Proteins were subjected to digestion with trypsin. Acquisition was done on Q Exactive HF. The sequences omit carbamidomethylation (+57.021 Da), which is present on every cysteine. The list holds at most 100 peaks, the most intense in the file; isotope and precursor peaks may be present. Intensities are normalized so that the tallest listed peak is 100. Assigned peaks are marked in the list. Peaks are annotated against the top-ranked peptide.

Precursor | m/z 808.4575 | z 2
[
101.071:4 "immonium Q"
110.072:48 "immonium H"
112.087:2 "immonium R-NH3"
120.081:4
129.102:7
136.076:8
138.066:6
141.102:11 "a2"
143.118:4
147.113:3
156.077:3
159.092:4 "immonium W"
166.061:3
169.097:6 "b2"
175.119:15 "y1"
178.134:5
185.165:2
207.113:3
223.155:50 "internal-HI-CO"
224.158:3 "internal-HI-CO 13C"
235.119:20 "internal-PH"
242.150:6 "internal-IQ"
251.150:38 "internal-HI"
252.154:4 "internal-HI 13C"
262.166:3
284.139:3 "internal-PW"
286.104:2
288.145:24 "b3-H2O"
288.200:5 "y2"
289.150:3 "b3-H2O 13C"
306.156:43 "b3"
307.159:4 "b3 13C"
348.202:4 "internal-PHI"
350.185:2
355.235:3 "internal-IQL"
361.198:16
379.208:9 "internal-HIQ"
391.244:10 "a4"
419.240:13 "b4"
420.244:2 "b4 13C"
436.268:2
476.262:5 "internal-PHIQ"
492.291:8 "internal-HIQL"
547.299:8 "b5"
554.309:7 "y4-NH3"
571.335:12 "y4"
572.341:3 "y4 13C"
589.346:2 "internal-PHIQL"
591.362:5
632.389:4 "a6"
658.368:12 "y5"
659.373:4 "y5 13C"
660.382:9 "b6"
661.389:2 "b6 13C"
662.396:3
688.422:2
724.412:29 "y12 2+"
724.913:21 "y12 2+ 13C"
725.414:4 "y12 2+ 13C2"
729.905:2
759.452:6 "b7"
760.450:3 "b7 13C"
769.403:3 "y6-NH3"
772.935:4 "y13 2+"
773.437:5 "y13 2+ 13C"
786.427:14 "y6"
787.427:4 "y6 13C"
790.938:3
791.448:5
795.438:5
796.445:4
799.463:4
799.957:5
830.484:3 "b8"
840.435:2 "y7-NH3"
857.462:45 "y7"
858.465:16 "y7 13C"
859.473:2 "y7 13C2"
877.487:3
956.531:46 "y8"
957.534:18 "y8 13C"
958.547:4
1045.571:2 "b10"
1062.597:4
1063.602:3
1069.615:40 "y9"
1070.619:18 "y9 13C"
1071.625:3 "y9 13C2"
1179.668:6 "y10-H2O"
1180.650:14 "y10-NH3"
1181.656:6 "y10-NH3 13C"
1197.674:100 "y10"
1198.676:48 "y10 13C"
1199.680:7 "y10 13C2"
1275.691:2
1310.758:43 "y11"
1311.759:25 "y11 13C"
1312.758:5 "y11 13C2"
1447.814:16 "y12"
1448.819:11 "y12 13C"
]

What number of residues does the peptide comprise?
It contains 14 residues.

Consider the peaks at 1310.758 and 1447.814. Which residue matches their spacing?
The step is 137.056; histidine (H) has residue mass 137.059 and matches it.

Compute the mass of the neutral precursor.
The neutral mass is 1614.900 Da, from (m/z − 1.00728) × 2.

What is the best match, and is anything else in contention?
1. APHIQLVAQSPWLR, probability 0.99

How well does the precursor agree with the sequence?
Compared with the calculated m/z (808.4570), the error amounts to +0.6 ppm.

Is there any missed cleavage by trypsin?
Zero missed sites.

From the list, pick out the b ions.
b2, b3, b4, b5, b6, b7, b8 and b10.

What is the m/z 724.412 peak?
Identity of m/z 724.412: y12 2+ - the last 12 residues (HIQLVAQSPWLR), charge 2+.